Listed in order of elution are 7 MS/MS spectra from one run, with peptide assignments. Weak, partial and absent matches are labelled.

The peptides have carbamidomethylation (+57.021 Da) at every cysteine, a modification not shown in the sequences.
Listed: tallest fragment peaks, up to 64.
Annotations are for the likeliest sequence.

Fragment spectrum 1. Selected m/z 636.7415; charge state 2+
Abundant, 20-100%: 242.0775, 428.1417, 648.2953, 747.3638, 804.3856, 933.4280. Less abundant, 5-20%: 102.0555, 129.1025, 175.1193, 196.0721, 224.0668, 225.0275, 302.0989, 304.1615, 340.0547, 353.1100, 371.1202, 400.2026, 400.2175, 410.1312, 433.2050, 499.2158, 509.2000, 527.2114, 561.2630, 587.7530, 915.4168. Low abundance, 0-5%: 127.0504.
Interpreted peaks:
175.1193 y1+ +R
304.1615 y2+ +E
433.2050 y3+ +E
561.2630 y4+ +Q
648.2953 y5+ +S
747.3638 y6+ +V
804.3856 y7+ +G
933.4280 y8+ +E
225.0275 b2+ +S[+79.9663]G
340.0547 b3+ +D
915.4168 y8-H2O+
127.0504 b2-H3PO4+
242.0775 b3-H3PO4+
371.1202 b4-H3PO4+
428.1417 b5-H3PO4+
527.2114 b6-H3PO4+
587.7530 precursor-H3PO4++
302.0989 GDE internal
102.0555 Imm-E
Plausible peptides: {"S[+79.9663]GDEGVSQEER": "high"}
Mods: phosphorylation on S1
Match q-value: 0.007

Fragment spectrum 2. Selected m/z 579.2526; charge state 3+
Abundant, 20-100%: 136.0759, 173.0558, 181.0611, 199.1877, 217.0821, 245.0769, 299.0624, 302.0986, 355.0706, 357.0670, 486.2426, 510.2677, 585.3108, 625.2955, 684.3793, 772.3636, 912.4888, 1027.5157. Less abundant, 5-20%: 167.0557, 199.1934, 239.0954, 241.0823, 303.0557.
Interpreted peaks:
486.2426 y4+
585.3108 y5+ +V
684.3793 y6+ +V
912.4888 y8+ +DI
1027.5157 y9+ +D
245.0769 b2+ +DE
302.0986 b3+ +G
217.0821 a2+
173.0558 GD internal
136.0759 Imm-Y
Plausible peptides: {"DEGDEYDDIVVHSSR": "high"}
Mods: none
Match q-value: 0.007

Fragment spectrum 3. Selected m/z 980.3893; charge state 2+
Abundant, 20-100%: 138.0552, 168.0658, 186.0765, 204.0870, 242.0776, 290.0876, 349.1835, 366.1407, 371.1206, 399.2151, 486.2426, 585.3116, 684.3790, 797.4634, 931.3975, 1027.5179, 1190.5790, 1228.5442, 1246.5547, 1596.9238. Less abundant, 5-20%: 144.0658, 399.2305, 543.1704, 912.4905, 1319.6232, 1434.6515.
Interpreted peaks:
349.1835 y3+ +SSR
486.2426 y4+ +H
585.3116 y5+ +V
684.3790 y6+ +V
797.4634 y7+ +I
912.4905 y8+ +D
1027.5179 y9+ +D
1190.5790 y10+ +Y
1319.6232 y11+ +E
1434.6515 y12+ +D
242.0776 b3-H3PO4+
371.1206 b4-H3PO4+
543.1704 b6-H3PO4+
931.3975 precursor-H3PO4++
Plausible peptides: {"S[+79.9663]GDEGDEYDDIVVHSSR": "high"}
Mods: phosphorylation on S1
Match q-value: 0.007

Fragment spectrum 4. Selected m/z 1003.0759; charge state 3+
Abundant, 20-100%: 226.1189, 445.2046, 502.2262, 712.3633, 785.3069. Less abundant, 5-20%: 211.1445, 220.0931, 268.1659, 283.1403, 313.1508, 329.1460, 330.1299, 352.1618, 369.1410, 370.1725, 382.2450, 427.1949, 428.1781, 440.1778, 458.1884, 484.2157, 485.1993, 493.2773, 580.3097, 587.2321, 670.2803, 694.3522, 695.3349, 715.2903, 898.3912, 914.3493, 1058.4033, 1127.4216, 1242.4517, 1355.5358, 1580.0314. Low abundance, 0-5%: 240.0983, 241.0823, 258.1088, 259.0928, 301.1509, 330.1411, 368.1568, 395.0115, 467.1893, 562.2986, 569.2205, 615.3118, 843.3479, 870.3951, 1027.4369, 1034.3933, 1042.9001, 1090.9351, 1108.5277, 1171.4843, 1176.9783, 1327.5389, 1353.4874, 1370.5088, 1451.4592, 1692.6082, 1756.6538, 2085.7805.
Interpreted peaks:
220.0931 y2+ +SN
445.2046 y4+ +PQ
502.2262 y5+ +G
615.3118 y6+ +L
712.3633 y7+ +P
329.1460 b4+
458.1884 b5+ +E
587.2321 b6+ +E
715.2903 b7+ +Q
843.3479 b8+ +Q
330.1411 y3-H2O+
427.1949 y4-H2O+
428.1781 y4-NH3+
484.2157 y5-H2O+
485.1993 y5-NH3+
694.3522 y7-H2O+
695.3349 y7-NH3+
440.1778 b5-H2O+
569.2205 b6-H2O+
1042.9001 b20-H3PO4++
301.1509 a4+
211.1445 IP internal
226.1189 PQ internal
240.0983 EQ-H2O internal
241.0823 EE-H2O internal
258.1088 EQ internal
259.0928 EE internal
268.1659 PLG internal
283.1403 GPQ internal
313.1508 PQS internal
330.1299 AEE internal
370.1725 GPQS internal
493.2773 PLGPQ internal
580.3097 PLGPQS internal
670.2803 PRGDED internal
Plausible peptides: {"GAAEEEQQDSGS[+79.9663]EPRGDEDDIPLGPQSN": "low", "GAAEEEQQDS[+79.9663]GSEPRGDEDDIPLGPQSN": "low"}

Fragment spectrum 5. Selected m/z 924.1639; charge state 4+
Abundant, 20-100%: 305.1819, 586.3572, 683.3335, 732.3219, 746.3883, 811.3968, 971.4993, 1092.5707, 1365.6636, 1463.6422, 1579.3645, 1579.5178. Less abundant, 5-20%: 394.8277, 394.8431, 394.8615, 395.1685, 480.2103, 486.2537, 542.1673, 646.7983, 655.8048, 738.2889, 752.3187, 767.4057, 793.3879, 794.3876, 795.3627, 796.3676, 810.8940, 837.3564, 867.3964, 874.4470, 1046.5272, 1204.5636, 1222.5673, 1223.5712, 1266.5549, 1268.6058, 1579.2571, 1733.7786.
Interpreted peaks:
767.4057 y7+
1092.5707 y10+ +PVE
542.1673 b4+
738.2889 b6+ +PV
837.3564 b7+ +V
Plausible peptides: {"HCEDPVVIDDGDS[+79.9663]PLDQEQEQLPVEPHSDLAK at M+2": "low"}

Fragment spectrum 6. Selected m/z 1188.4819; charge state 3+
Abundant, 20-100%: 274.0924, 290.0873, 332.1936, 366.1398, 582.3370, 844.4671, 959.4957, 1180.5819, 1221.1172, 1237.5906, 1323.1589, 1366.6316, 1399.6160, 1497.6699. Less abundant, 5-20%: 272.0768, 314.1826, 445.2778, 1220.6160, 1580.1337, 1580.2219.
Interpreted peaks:
332.1936 y3+ +QGK
445.2778 y4+ +L
582.3370 y5+ +H
844.4671 y7+ +YV
959.4957 y8+ +D
1237.5906 y10+ +DY
1366.6316 y11+ +E
1497.6699 y12+ +M
314.1826 y3-H2O+
Plausible peptides: {"FTSQDS[+79.9663]PDGQYENSEGGWMEDYDYVHLQGK at M+1": "low", "FTSQDSPDGQYENS[+79.9663]EGGWMEDYDYVHLQGK at M+1": "very low", "FTS[+79.9663]QDSPDGQYENSEGGWMEDYDYVHLQGK at M+1": "very low", "FT[+79.9663]SQDSPDGQYENSEGGWMEDYDYVHLQGK at M+1": "very low"}

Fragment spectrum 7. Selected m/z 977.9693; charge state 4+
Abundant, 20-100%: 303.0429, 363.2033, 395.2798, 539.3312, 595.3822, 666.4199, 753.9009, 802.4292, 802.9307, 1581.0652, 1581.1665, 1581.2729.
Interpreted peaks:
539.3312 y5+
753.9009 y14++
802.4292 y15++ +P
595.3822 b6+
666.4199 b7+ +A
363.2033 APPP internal
802.9307 y15++ 13C
Plausible peptides: {"TPLVLAAPPPDS[+79.9663]PPAEDVY[+79.9663]DVPPPAPDLYDVPPGLR at M+1": "low"}

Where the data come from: Organism(s): Homo sapiens. For digestion, trypsin was used. Instrument: Q Exactive HF, HCD.